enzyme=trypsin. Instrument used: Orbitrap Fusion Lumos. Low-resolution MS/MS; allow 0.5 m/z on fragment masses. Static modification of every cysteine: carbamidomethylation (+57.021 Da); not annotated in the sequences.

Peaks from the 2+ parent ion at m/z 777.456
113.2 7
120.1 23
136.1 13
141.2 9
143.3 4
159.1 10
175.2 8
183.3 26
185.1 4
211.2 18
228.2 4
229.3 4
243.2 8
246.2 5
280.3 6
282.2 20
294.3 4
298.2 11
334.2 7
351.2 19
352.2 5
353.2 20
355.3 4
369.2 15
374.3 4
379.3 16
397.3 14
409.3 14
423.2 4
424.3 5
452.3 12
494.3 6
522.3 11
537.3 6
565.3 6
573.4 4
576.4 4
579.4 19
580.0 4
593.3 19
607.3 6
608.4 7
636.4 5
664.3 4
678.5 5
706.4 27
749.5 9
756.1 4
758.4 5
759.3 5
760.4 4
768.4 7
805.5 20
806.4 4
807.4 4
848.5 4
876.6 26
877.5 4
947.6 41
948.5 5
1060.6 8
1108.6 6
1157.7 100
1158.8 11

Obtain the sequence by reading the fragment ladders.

The 2+ precursor at m/z 777.456 corresponds to a neutral mass of 1552.897 Da.

y ladder from the C-terminus, baseline water + proton = 19.018:
y1 175.2: +156.2 = R
y2 246.2: +71.0 = A
y3 409.3: +163.1 = Y
y4 522.3: +113.0 = L/I
y5 593.3: +71.0 = A
y6 706.4: +113.1 = L/I
y7 805.5: +99.1 = V
y8 876.6: +71.1 = A
y9 947.6: +71.0 = A
y10 1060.6: +113.0 = L/I
y11 1157.7: +97.1 = P
Interval from the last y ion to the full peptide (MH+): 396.2 = a gap, not read here

b series, reading in from the N-terminus, initial value a proton (1.007):
b2 211.2: +210.2 = a gap that may be L/I + P (this step gives no order)
b3 298.2: +87.0 = S
b4 397.3: +99.1 = V
b5 494.3: +97.0 = P
b6 607.3: +113.0 = L/I
b7 678.5: +71.2 = A
b8 749.5: +71.0 = A
b9 848.5: +99.0 = V

That gives <210.2>SVPLAAVLALYAR; these steps do not settle the rest. I and L are not distinguished.

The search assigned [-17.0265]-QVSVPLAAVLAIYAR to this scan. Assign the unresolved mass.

The gap of 210.2 is [-17.0265]-QV, calculated 210.100.
Total: 1552.898 Da calculated, 1552.897 Da from the precursor.

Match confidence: high
Peak labels: {"y1 +R": 175.2, "y2 +A": 246.2, "y3 +Y": 409.3, "y4 +I": 522.3, "y5 +A": 593.3, "y6 +L": 706.4, "y7 +V": 805.5, "y8 +A": 876.6, "y9 +A": 947.6, "y10 +L": 1060.6, "y11 +P": 1157.7, "b2 +[-17.0265]-QV": 211.2, "b3 +S": 298.2, "b4 +V": 397.3, "b5 +P": 494.3, "b6 +L": 607.3, "b7 +A": 678.5, "b8 +A": 749.5, "b9 +V": 848.5, "y2-H2O": 228.2, "b3-H2O": 280.3, "b4-H2O": 379.3, "a2": 183.3, "a4": 369.2, "a6 or y11++": 579.4, "prec-H2O++": 768.4, "imm Y": 136.1, "y7 isotope": 806.4, "y8 isotope": 877.5, "y9 isotope": 948.5, "y11 isotope": 1158.8}